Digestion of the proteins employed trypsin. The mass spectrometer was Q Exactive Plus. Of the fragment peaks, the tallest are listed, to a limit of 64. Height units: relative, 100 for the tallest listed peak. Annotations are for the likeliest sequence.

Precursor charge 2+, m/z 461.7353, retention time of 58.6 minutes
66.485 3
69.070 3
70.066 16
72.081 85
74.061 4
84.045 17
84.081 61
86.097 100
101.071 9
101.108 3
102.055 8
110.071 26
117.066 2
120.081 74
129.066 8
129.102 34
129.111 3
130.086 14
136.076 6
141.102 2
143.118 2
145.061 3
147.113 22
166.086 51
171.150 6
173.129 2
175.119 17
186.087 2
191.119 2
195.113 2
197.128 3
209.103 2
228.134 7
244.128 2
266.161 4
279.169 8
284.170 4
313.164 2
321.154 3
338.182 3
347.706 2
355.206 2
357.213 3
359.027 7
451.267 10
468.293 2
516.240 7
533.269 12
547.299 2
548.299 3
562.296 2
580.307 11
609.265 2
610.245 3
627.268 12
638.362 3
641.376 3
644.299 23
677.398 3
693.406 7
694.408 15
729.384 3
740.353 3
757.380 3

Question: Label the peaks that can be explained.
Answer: 166.086 is y1; 279.169 is y2; 244.128 is b2; 516.240 is b5; 644.299 is b6; 757.380 is b7; 627.268 is b6-NH3; 740.353 is b7-NH3; 101.108 is a1; 729.384 is a7; 74.061 is immonium T; 84.045 is immonium Q-NH3; 84.081 is immonium K-NH3; 86.097 is immonium L/I; 101.071 is immonium Q; 120.081 is immonium F

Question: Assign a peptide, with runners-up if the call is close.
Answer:
1. KDNTGQIF (prob. 90%)

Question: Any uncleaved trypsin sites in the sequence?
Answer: Cleavage was missed after K1, for a total of 1.

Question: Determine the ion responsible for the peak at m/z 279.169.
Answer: The m/z 279.169 peak is y2, meaning the last 2 residues (IF), charge 1+.

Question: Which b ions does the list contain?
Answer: b2, b5, b6 and b7.

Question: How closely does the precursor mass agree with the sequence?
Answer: The computed m/z is 461.7351; the error is therefore +0.5 ppm.